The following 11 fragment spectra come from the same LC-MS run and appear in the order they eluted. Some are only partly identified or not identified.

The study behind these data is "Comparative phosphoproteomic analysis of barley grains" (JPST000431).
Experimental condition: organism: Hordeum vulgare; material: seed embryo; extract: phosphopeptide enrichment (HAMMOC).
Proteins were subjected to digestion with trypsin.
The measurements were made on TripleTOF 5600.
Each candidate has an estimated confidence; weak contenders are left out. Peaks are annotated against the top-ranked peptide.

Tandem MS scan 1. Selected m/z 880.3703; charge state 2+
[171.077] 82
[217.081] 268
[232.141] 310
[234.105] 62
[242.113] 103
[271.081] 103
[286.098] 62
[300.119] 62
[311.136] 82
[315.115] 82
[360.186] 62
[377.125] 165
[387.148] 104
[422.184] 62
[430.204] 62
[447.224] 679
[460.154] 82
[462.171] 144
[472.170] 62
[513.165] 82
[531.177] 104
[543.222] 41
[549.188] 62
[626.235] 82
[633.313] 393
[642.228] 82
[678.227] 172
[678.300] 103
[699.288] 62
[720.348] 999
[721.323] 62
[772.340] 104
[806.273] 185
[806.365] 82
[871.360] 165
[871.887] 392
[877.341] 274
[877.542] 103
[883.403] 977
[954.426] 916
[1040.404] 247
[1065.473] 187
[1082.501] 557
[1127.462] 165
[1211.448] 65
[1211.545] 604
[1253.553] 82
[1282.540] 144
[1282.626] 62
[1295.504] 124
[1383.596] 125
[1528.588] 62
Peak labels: 232.14 is y(2) +GR | 447.22 is y(4) +SQ | 633.31 is y(5) +W | 720.35 is y(6) +S | 883.40 is y(7) +Y | 954.43 is y(8) +A | 1082.50 is y(9) +Q | 1211.55 is y(10) +E | 772.34 is y(13)(2+) +C(+57.02)TA | 217.08 is b(2) +SE | 549.19 is b(5) +C(+57.02)TA | 678.23 is b(6) +E | 877.34 is b(8) +QA | 1040.40 is b(9) +Y | 1528.59 is b(13) | 430.20 is y(4)-NH3 | 1065.47 is y(9)-NH3 | 460.15 is b(4)-H2O | 531.18 is b(5)-H2O | 1295.50 is b(11)-H2O | 871.36 is precursor-H2O(2+)
ID: SEC(+57.02)TAEQAYSWSQGR - high, 99%
Precursor error: -0.4 ppm; Measured neutral mass: 1758.726 Da

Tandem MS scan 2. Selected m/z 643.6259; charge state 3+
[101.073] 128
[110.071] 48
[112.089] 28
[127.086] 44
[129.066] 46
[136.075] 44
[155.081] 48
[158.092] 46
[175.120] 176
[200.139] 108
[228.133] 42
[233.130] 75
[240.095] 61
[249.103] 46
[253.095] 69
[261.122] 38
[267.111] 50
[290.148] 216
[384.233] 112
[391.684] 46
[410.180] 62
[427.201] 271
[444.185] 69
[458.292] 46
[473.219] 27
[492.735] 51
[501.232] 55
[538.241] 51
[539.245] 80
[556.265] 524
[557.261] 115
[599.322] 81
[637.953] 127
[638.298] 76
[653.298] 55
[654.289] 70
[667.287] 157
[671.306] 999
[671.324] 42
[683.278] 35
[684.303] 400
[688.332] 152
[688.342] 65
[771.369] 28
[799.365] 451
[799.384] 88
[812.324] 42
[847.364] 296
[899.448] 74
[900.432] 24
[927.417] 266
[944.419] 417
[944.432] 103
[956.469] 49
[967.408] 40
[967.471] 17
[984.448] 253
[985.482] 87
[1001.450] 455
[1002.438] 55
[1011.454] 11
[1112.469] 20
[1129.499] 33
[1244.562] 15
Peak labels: 175.12 is y(1) +R | 290.15 is y(2) +D | 427.20 is y(3) +H | 684.30 is y(5) +QE | 847.36 is y(6) +Y | 944.42 is y(7) +P | 1001.45 is y(8) +G | 501.23 is y(8)(2+) | 1129.50 is y(9) +Q | 228.13 is b(2) +NL | 384.23 is b(3) +R | 671.31 is b(6) +GDD | 799.37 is b(7) +Q | 927.42 is b(8) +Q | 984.45 is b(9) +G | 492.74 is b(9)(2+) | 1244.56 is b(11) +PY | 158.09 is y(1)-NH3 | 410.18 is y(3)-NH3 | 538.24 is y(4)-H2O | 667.29 is y(5)-NH3 | 1112.47 is y(9)-NH3 | 653.30 is b(6)-H2O | 654.29 is b(6)-NH3 | 967.41 is b(9)-NH3 | 200.14 is a(2) | 771.37 is a(7) | 127.09 is GP-CO internal | 155.08 is GP internal | 261.12 is PY internal | 444.19 is RGDD internal | 110.07 is H immonium | 136.08 is Y immonium | 539.25 is y(4)-H2O M+1
ID: NLRGDDQQGPYQEHDR with an M+1 precursor - fairly high, 90%
Measured neutral mass: 1927.856 Da (M+1 peak)

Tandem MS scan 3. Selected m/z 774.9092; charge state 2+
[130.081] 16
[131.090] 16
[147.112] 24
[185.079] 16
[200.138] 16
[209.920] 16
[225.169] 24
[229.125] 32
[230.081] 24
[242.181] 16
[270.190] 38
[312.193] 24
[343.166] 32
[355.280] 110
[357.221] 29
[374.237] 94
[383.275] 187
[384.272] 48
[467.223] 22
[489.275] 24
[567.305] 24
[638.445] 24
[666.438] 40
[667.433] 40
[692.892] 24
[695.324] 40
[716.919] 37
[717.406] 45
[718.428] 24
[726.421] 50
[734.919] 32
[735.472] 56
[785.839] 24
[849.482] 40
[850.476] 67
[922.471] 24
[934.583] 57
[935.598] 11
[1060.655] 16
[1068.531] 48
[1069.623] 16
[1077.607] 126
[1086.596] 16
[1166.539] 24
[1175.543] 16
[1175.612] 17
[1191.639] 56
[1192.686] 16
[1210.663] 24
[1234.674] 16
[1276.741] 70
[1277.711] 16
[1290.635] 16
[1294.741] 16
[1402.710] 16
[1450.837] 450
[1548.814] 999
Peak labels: 147.11 is y(1) +K | 374.24 is y(3) +NL | 489.28 is y(4) +D | 1166.54 is y(10) | 270.19 is b(2) +RL | 383.28 is b(3) +I | 666.44 is b(6) +PSV | 1402.71 is b(12) | 1294.74 is y(12)-H3PO4 | 849.48 is b(8)-H3PO4 | 1077.61 is b(10)-H3PO4 | 1191.64 is b(11)-H3PO4 | 355.28 is a(3) | 1548.81 is precursor
ID: RLIPSVS(+79.97)NIDNLK - fairly high, 90%; or RLIPS(+79.97)VSNIDNLK - very low, 10%
Precursor error: -2.2 ppm; Measured neutral mass: 1547.804 Da

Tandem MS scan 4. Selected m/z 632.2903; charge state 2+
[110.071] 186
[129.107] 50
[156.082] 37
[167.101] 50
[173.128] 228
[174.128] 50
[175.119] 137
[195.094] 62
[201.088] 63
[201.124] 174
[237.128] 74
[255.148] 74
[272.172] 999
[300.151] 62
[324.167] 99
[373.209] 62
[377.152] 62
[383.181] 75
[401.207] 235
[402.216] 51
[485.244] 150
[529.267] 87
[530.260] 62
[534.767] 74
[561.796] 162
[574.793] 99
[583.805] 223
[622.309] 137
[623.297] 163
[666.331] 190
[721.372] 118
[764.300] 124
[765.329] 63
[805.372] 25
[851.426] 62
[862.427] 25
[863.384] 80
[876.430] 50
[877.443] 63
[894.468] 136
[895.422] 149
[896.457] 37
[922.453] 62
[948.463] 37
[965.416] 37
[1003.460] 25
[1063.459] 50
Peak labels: 175.12 is y(1) +R | 272.17 is y(2) +P | 764.30 is y(6) | 863.38 is y(7) +V | 1063.46 is y(9) +AE | 201.12 is b(2) +SL | 401.21 is b(4) +AE | 255.15 is y(2)-NH3 | 529.27 is y(5)-H3PO4 | 666.33 is y(6)-H3PO4 | 173.13 is a(2) | 373.21 is a(4) | 201.09 is AE internal | 324.17 is VHS internal | 110.07 is H immonium
ID: SLAEVHSTS(+79.97)PR - fairly high, 85%; or SLAEVHS(+79.97)TSPR - very low, 10%
Precursor error: +0.3 ppm; Measured neutral mass: 1262.566 Da

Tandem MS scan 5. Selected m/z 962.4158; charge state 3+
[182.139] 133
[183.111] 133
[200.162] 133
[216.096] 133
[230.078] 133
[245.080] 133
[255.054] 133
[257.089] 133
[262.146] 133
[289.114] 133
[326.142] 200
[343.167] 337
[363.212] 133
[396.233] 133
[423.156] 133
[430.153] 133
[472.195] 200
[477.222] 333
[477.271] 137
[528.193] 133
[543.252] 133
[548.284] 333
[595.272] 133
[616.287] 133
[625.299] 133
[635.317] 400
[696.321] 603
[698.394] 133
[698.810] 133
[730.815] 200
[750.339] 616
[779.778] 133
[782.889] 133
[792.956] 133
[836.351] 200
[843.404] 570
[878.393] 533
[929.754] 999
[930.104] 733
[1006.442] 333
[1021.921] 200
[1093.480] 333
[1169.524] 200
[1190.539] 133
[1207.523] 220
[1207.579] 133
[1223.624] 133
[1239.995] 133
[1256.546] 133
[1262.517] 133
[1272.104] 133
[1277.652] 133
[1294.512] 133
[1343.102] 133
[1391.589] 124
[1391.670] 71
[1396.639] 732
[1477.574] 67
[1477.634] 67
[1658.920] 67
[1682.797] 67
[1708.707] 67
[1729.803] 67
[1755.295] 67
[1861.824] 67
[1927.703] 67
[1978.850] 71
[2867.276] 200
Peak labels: 548.28 is y(5) | 635.32 is y(6) +S | 750.34 is y(7) +D | 878.39 is y(8) +Q | 1006.44 is y(9) +Q | 1093.48 is y(10) +S | 1207.52 is y(11) +N | 1391.59 is y(13) +PS | 696.32 is y(13)(2+) | 1021.92 is y(19)(2+) | 343.17 is b(3) +LND | 472.20 is b(4) +E | 543.25 is b(5) +A | 843.40 is b(8) +SGR | 595.27 is y(11)-H2O(2+) | 730.82 is y(14)-H3PO4(2+) | 1396.64 is b(14)-H3PO4 | 1477.57 is b(14)-NH3 | 929.75 is precursor-H3PO4(3+) | 216.10 is QS internal | 230.08 is ND internal | 289.11 is SNS internal | 430.15 is NDEA internal
ID: LNDEASGRPTQSAS(+79.97)PSNSQQDSANTSR - medium, 65%; or LNDEASGRPTQS(+79.97)ASPSNSQQDSANTSR - very low, 25%; or LNDEASGRPT(+79.97)QSASPSNSQQDSANTSR - very low, 5%
Measured neutral mass: 2884.226 Da

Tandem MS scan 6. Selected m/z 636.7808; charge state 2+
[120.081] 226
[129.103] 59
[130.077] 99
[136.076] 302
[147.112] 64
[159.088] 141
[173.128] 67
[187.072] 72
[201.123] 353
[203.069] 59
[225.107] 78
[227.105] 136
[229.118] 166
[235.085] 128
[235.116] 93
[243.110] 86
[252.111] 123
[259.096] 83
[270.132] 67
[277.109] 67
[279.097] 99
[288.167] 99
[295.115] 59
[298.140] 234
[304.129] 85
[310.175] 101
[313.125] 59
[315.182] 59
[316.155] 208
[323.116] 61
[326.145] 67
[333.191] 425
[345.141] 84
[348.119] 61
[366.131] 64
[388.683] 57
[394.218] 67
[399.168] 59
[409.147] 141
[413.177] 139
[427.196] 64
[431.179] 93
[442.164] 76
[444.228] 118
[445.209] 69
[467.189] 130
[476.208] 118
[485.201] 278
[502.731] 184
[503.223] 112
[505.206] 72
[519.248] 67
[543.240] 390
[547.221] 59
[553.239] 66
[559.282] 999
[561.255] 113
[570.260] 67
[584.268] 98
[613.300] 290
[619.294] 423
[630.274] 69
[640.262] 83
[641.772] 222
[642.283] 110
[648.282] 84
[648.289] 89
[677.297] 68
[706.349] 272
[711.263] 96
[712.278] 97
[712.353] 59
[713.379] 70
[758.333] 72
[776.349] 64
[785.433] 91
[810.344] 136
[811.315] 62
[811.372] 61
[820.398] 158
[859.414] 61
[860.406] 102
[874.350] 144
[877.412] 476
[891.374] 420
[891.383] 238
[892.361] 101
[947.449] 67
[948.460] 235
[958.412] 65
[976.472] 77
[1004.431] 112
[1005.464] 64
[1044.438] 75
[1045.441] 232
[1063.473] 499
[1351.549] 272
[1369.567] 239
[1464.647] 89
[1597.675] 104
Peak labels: 147.11 is y(1) +K | 310.18 is y(2) +Y | 711.26 is y(5) +GYT(+79.97) | 810.34 is y(6) +V | 1044.44 is y(8) +SF | 229.12 is b(2) +DL | 316.16 is b(3) +S | 129.10 is y(1)-H2O | 613.30 is y(5)-H3PO4 | 712.35 is y(6)-H3PO4 | 570.26 is y(9)-H2O(2+) | 298.14 is b(3)-H2O | 445.21 is b(4)-H2O | 201.12 is a(2) | 120.08 is F immonium | 136.08 is Y immonium
ID: DLSFVGYT(+79.97)YK - fairly high, 90%; or DLSFVGY(+79.97)TYK - very low, 5%
Precursor error: -0.4 ppm; Measured neutral mass: 1271.547 Da
Probably mixed in: NHSHATQDLYDSIDAGNFPEWK, charge 4, m/z 637.04; its peaks: 333.19 is y(2) | 559.28 is y(4) | 648.28 is b(6) | 706.35 is y(5) | 820.40 is y(6) | 877.41 is y(7) | 1063.47 is y(9) | 1369.57 is b(12) | 1597.68 is b(14)

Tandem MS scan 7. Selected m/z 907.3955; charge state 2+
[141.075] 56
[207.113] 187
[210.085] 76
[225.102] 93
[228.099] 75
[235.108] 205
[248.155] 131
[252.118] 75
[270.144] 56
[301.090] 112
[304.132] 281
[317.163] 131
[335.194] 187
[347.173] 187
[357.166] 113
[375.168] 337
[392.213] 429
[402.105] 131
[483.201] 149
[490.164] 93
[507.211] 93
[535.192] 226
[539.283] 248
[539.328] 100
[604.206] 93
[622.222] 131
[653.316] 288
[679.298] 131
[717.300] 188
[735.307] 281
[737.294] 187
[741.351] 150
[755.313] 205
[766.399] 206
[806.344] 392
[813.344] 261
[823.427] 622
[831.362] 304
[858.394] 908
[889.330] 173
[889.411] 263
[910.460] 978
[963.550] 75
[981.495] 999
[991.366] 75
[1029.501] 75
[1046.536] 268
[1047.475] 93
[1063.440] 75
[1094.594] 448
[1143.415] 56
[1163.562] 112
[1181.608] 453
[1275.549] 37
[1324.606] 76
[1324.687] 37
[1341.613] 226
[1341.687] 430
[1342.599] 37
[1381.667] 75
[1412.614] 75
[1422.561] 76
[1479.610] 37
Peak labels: 335.19 is y(3) +STK | 392.21 is y(4) +G | 539.28 is y(5) +F | 653.32 is y(6) +N | 766.40 is y(7) +L | 823.43 is y(8) +G | 910.46 is y(9) +S | 981.50 is y(10) +A | 1094.59 is y(11) +L | 1181.61 is y(12) +S | 235.11 is b(2) +SF | 402.11 is b(3) +S(+79.97) | 991.37 is b(9) | 1422.56 is b(13) | 1479.61 is b(14) +G | 741.35 is y(15)-H3PO4(2+) | 304.13 is b(3)-H3PO4 | 375.17 is b(4)-H3PO4 | 535.19 is b(5)-H3PO4 | 622.22 is b(6)-H3PO4 | 735.31 is b(7)-H3PO4 | 806.34 is b(8)-H3PO4 | 1324.61 is b(13)-H3PO4 | 207.11 is a(2) | 858.39 is precursor-H3PO4(2+)
ID: SFS(+79.97)AC(+57.02)SLASGLNFGSTK - high, 98%
Precursor error: +0.6 ppm; Measured neutral mass: 1812.776 Da

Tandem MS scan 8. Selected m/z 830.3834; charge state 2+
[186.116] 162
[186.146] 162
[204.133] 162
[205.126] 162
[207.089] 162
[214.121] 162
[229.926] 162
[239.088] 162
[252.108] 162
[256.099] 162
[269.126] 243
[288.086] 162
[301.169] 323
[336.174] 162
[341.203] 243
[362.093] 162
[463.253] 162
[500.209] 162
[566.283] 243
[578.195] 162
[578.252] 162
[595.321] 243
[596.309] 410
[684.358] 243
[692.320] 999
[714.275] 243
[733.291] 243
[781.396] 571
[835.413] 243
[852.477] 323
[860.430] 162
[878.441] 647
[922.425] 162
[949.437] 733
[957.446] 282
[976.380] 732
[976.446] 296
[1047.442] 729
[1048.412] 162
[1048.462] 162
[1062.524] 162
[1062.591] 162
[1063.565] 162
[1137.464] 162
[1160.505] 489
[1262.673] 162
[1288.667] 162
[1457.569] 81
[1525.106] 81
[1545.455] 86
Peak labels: 204.13 is y(2) +GK | 566.28 is y(6) | 976.38 is y(10) | 1047.44 is y(11) +A | 1160.51 is y(12) +L | 214.12 is b(2) +VN | 684.36 is b(7) | 692.32 is y(8)-H3PO4 | 949.44 is y(11)-H3PO4 | 1062.52 is y(12)-H3PO4 | 595.32 is b(6)-H2O | 596.31 is b(6)-NH3 | 781.40 is precursor-H3PO4(2+)
ID: VNSAQLASVGS(+79.97)SSSTGK - low, 50%; or VNSAQLASVGSSS(+79.97)STGK - very low, 10%; or VNSAQLASVGSS(+79.97)SSTGK - very low, 10%; or VNSAQLASVGSSSST(+79.97)GK - very low, 10%; or anything else - very low, 20%
Measured neutral mass: 1658.752 Da

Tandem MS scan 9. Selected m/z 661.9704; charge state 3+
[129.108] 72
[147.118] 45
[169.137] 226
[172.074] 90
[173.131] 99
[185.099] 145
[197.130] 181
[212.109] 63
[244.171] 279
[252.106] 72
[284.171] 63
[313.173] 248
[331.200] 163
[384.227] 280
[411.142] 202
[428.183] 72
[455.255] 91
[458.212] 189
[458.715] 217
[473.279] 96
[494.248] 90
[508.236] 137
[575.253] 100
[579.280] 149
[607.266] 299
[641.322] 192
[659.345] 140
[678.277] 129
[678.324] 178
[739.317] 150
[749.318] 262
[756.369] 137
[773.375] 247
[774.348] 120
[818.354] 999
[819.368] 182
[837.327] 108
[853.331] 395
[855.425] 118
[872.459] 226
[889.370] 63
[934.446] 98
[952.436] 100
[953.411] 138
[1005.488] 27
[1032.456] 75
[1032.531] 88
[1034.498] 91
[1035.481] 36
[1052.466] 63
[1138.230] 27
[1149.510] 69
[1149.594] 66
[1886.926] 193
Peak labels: 244.17 is y(2) +PK | 331.20 is y(3) +S | 473.28 is y(5) +AA | 659.35 is y(7) +GE | 773.38 is y(8) +N | 872.46 is y(9) +V | 411.14 is b(3) +SRS(+79.97) | 607.27 is b(5) +PV | 384.23 is y(4)-H2O | 641.32 is y(7)-H2O | 756.37 is y(8)-NH3 | 855.43 is y(9)-NH3 | 818.35 is b(8)-H3PO4 | 458.21 is b(9)-H3PO4(2+) | 458.72 is b(9)-H3PO4(2+) M+1
ID: SRS(+79.97)PVAAS(+79.97)PVVNGEAASPK - medium, 70%; or S(+79.97)RSPVAAS(+79.97)PVVNGEAASPK - very low, 25%
Measured neutral mass: 1982.889 Da

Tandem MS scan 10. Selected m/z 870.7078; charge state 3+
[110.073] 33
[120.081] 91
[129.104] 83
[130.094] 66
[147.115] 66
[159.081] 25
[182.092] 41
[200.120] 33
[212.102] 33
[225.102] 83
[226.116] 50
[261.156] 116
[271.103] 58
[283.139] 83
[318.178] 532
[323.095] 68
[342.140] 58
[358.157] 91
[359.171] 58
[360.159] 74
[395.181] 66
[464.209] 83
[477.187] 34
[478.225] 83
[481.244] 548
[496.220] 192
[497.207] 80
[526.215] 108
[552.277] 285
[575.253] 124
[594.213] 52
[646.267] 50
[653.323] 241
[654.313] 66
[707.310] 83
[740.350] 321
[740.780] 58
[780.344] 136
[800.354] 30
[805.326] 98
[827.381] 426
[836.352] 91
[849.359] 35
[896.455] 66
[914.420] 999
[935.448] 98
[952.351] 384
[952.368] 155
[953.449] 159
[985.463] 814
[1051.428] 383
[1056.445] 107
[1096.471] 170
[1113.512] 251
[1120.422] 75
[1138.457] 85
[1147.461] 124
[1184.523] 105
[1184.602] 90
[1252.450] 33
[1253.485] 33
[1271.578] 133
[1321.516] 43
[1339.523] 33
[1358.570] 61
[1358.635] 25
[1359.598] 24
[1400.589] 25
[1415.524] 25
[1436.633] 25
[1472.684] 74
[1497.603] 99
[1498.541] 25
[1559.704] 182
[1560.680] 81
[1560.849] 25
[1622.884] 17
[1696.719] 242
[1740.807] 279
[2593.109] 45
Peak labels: 147.12 is y(1) +K | 261.16 is y(2) +N | 318.18 is y(3) +G | 481.24 is y(4) +Y | 552.28 is y(5) +A | 653.32 is y(6) +T | 740.35 is y(7) +S | 827.38 is y(8) +S | 914.42 is y(9) +S | 985.46 is y(10) +A | 1113.51 is y(11) +Q | 1271.58 is y(13) +SA | 1358.64 is y(14) +S | 1472.68 is y(16) +GG | 1559.70 is y(17) +S | 780.34 is y(17)(2+) | 225.10 is b(2) +HS | 952.35 is b(8) | 1051.43 is b(9) +V | 526.22 is b(9)(2+) | 1138.46 is b(10) +S | 1339.52 is b(13) +GGS | 1497.60 is b(15) +SA | 1696.72 is b(17) +QA | 464.21 is y(4)-NH3 | 1096.47 is y(11)-NH3 | 1184.52 is y(24)-H2O(2+) | 496.22 is b(5)-H3PO4 | 707.31 is b(7)-H3PO4 | 953.45 is b(9)-H3PO4 | 1321.52 is b(13)-H2O | 740.78 is b(15)-NH3(2+) | 1056.45 is b(22)-H2O(2+) | 212.10 is PN internal | 359.17 is PNF internal | 110.07 is H immonium | 120.08 is F immonium
ID: HSTST(+79.97)PNFVSGGSSAQASSSTAYGNK - low, 50%; or HSTS(+79.97)TPNFVSGGSSAQASSSTAYGNK - very low, 30%; or HST(+79.97)STPNFVSGGSSAQASSSTAYGNK - very low, 10%
Measured neutral mass: 2609.102 Da

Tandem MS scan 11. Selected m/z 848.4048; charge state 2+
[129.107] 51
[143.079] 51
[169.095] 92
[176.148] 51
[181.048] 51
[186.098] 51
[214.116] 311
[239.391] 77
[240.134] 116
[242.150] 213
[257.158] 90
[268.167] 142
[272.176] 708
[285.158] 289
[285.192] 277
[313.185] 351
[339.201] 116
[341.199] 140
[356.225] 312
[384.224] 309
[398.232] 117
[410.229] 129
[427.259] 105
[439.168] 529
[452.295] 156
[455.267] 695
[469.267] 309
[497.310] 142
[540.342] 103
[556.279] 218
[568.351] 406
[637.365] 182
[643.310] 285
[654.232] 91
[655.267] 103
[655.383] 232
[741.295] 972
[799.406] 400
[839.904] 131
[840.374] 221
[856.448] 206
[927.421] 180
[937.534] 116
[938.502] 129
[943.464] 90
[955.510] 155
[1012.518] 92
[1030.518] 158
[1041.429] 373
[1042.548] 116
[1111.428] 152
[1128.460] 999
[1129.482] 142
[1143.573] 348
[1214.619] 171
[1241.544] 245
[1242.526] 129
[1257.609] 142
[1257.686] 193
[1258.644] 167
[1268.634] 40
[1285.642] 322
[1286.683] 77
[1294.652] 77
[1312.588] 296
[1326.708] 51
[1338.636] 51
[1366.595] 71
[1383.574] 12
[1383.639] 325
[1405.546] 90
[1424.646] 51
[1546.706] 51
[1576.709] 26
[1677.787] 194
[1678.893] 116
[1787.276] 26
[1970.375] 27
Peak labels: 272.18 is y(2) +PR | 439.17 is y(3) +S(+79.97) | 741.30 is y(6) +SSQ | 840.37 is y(7) +V | 1041.43 is y(9) +NS | 1128.46 is y(10) +S | 1241.54 is y(11) +L | 1312.59 is y(12) +A | 1383.64 is y(13) +A | 143.08 is b(2) +AA | 214.12 is b(3) +A | 313.19 is b(4) +V | 384.22 is b(5) +A | 455.27 is b(6) +A | 568.35 is b(7) +L | 655.38 is b(8) +S | 856.45 is b(10) +NS | 955.51 is b(11) +V | 1042.55 is b(12) +S | 1424.65 is b(15) +SQS(+79.97) | 341.20 is y(3)-H3PO4 | 556.28 is y(5)-H3PO4 | 643.31 is y(6)-H3PO4 | 943.46 is y(9)-H3PO4 | 1111.43 is y(10)-NH3 | 1143.57 is y(11)-H3PO4 | 1214.62 is y(12)-H3PO4 | 1285.64 is y(13)-H3PO4 | 1366.60 is y(13)-NH3 | 637.37 is b(8)-H2O | 938.50 is b(11)-NH3 | 285.19 is a(4) | 799.41 is precursor-H3PO4(2+) | 839.90 is precursor-NH3(2+) | 242.15 is AAV internal
ID: AAAVAALSNSVSSQS(+79.97)PR - high, 98%
Precursor error: -2.3 ppm; Measured neutral mass: 1694.795 Da